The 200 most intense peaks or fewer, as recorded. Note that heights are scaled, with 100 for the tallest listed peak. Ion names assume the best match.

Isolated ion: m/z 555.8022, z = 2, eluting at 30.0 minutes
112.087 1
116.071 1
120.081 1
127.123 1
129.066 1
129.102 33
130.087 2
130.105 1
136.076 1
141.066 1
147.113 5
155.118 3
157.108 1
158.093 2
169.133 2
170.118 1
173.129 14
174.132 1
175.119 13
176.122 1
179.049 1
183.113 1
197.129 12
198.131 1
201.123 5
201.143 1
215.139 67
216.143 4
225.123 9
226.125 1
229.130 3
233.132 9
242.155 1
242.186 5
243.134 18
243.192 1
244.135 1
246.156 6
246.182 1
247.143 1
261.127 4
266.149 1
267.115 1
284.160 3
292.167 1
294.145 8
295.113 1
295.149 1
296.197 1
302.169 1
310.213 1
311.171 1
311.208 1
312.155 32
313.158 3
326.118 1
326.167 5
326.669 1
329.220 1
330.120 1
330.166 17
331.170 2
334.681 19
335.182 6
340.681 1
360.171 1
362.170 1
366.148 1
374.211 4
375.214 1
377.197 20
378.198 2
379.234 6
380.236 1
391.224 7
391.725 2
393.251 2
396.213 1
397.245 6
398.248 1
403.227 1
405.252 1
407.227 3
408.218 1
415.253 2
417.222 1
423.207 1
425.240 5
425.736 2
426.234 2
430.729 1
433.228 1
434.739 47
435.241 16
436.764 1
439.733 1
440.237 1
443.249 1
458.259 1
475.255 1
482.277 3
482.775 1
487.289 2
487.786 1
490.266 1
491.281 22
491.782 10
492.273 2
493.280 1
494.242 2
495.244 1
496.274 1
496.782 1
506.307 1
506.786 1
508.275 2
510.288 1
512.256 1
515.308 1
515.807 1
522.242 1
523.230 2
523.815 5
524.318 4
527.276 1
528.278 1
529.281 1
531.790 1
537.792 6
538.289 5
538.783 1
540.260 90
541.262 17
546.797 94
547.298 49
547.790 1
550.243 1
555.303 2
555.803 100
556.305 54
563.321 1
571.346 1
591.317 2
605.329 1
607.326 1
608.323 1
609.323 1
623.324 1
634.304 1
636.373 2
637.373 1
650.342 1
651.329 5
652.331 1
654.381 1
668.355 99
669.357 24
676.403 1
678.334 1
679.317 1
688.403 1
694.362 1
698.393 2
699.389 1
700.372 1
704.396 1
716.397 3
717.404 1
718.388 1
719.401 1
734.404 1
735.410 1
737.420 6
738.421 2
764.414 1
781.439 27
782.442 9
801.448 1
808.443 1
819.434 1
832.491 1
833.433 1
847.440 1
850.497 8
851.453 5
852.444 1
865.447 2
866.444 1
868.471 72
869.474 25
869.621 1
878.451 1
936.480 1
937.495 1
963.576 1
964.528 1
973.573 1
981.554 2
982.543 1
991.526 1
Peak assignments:
mz,ion
175.119,y1 +R
246.156,y2 +A
377.197,y3 +M
540.260,y4 +Y
668.355,y5 +K
334.681,y5 2+
781.439,y6 +I
391.224,y6 2+
868.471,y7 +S
434.739,y7 2+
981.554,y8 +L
491.281,y8 2+
243.134,b2 +EL
330.166,b3 +S
443.249,b4 +I
571.346,b5 +K
734.404,b6 +Y
865.447,b7 +M
433.228,b7 2+
936.480,b8 +A
157.108,y1-H2O
158.093,y1-NH3
229.130,y2-NH3
360.171,y3-NH3
523.230,y4-NH3
651.329,y5-NH3
326.167,y5-NH3 2+
764.414,y6-NH3
425.736,y7-H2O 2+
964.528,y8-NH3
482.277,y8-H2O 2+
225.123,b2-H2O
312.155,b3-H2O
425.240,b4-H2O
716.397,b6-H2O
847.440,b7-H2O
215.139,a2
302.169,a3
415.253,a4
546.797,precursor-H2O 2+
555.803,precursor 2+
173.129,internal-LS-CO
183.113,internal-LS-H2O
201.123,internal-LS
242.186,internal-IK
267.115,internal-YM-CO
292.167,internal-KY
295.113,internal-YM
311.208,internal-SIK-H2O
329.220,internal-SIK
366.148,internal-YMA
405.252,internal-IKY
423.207,internal-KYM
494.242,internal-KYMA
112.087,R-NH3 immonium
136.076,Y immonium
174.132,internal-LS-CO M+1
176.122,y1 M+1
216.143,a2 M+1
226.125,b2-H2O M+1
243.192,internal-IK M+1
244.135,b2 M+1
313.158,b3-H2O M+1
326.669,y5-NH3 2+ M+1
331.170,b3 M+1
335.182,y5 2+ M+1
378.198,y3 M+1
391.725,y6 2+ M+1
426.234,y7-H2O 2+ M+1
435.241,y7 2+ M+1
482.775,y8-H2O 2+ M+1
491.782,y8 2+ M+1
495.244,internal-KYMA M+1
541.262,y4 M+1
547.298,precursor-H2O 2+ M+1
556.305,precursor 2+ M+1
652.331,y5-NH3 M+1
669.357,y5 M+1
717.404,b6-H2O M+1
735.410,b6 M+1
782.442,y6 M+1
866.444,b7 M+1
869.474,y7 M+1
Candidate: ELSIKYMAR (0.99)
Neutral mass: 1109.590 Da
Order not fixed by the main ion series: none

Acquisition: Conditions of this sample: run type: standard. How were the ions fragmented? By HCD. Source: synthetic peptides.